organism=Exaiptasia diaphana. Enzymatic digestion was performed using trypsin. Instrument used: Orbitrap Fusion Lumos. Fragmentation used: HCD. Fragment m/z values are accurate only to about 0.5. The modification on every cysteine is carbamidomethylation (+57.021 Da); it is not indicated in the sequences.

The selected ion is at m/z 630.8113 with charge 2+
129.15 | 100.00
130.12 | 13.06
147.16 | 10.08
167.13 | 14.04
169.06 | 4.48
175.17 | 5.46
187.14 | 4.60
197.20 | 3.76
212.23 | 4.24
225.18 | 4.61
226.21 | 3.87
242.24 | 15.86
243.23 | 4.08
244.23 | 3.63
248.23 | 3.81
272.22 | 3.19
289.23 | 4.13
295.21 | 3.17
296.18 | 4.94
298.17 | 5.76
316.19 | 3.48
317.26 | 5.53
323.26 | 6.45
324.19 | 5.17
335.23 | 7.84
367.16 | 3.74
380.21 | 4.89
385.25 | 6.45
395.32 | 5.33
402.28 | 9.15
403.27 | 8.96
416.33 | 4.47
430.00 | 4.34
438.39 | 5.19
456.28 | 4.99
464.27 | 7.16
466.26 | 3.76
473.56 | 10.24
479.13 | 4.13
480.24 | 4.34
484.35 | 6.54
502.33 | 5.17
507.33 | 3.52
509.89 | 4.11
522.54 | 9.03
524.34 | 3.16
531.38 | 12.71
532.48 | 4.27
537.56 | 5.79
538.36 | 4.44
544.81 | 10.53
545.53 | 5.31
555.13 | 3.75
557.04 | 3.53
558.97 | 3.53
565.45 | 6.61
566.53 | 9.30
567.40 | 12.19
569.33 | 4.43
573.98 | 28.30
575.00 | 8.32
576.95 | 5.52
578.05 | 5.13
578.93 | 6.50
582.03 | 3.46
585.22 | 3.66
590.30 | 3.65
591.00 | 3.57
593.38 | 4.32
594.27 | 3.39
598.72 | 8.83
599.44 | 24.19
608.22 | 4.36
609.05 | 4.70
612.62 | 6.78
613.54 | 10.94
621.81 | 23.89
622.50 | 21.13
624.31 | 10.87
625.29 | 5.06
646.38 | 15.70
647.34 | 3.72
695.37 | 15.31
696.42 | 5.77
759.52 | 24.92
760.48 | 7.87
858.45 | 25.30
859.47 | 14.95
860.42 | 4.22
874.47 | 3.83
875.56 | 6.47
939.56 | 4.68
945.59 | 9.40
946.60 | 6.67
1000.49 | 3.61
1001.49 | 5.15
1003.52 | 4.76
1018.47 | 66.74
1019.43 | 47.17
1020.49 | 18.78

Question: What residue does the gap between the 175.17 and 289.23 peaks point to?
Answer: The difference is 114.06, which corresponds to asparagine (N), residue mass 114.04.

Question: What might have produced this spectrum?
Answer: EGESVIDKNNR, probability 0.99

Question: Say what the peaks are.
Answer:
169.06	b2-H2O
175.17	y1
187.14	b2
272.22	y2-NH3
289.23	y2
298.17	b3-H2O
316.19	b3
403.27	y3 or b4
473.56	y8^2
484.35	b5-H2O
502.33	b5
531.38	y4
532.48	y4 iso1
566.53	y10^2
621.81	parent-H2O^2
646.38	y5
647.34	y5 iso1
759.52	y6
760.48	y6 iso1
858.45	b8 or y7
945.59	y8
946.60	y8 iso1

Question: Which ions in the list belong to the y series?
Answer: y1, y2, y4, y5, y6, y8 and y10.

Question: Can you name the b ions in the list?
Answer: b2, b3 and b5.

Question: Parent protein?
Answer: Uncharacterized protein (A0A913XQA7), residues 1398 to 1408.